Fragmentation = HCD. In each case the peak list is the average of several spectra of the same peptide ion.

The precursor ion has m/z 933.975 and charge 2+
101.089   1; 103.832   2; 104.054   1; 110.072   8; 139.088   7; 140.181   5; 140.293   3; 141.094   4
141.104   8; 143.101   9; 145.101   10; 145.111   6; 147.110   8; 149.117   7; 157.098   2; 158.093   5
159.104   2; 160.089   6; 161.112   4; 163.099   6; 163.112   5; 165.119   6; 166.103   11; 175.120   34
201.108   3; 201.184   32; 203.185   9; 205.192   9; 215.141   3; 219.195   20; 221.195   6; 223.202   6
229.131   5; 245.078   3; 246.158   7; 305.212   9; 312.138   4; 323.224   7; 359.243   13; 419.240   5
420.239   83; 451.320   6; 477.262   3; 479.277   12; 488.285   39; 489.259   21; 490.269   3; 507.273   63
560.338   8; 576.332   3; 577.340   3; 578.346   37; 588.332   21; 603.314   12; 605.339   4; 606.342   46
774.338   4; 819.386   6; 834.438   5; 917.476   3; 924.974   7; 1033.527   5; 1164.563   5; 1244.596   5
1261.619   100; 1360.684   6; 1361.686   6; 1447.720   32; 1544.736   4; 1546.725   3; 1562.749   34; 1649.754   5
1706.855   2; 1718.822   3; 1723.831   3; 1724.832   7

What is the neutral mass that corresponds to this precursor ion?
1865.935 Da = 2 × (m/z − 1.00728).

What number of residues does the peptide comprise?
Peptide length = 14 residues.

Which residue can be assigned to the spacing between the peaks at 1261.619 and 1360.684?
Taking the difference yields 99.065, in agreement with valine (V), residue mass 99.068.

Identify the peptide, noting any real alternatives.
[iTRAQ8plex]-DSVPMTLSEDEIAR [almost certain]

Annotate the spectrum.
175.120: y1, 246.158: y2, 359.243: y3, 488.285: y4, 603.314: y5, 819.386: y7, 1033.527: y9, 1164.563: y10, 1261.619: y11, 1360.684: y12, 1447.720: y13, 420.239: b1, 507.273: b2, 606.342: b3, 834.438: b5, 158.093: y1-NH3, 229.131: y2-NH3, 1244.596: y11-NH3, 489.259: b2-H2O, 588.332: b3-H2O, 917.476: b6-H2O, 479.277: a2, 578.346: a3, 924.974: precursor-H2O++, 215.141: TL internal, 245.078: ED internal, 104.054: imm M, 305.212: tag ion, 490.269: b2-H2O 13C, 1361.686: y12 13C

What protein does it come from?
Pantothenate kinase (coaA, P0A6I3), residues 25 to 38.

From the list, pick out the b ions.
b1, b2, b3 and b5.

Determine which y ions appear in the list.
y1, y2, y3, y4, y5, y7, y9, y10, y11, y12 and y13.

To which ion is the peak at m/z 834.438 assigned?
The peak at m/z 834.438 is b5: the first 5 residues (DSVPM), charge 1+.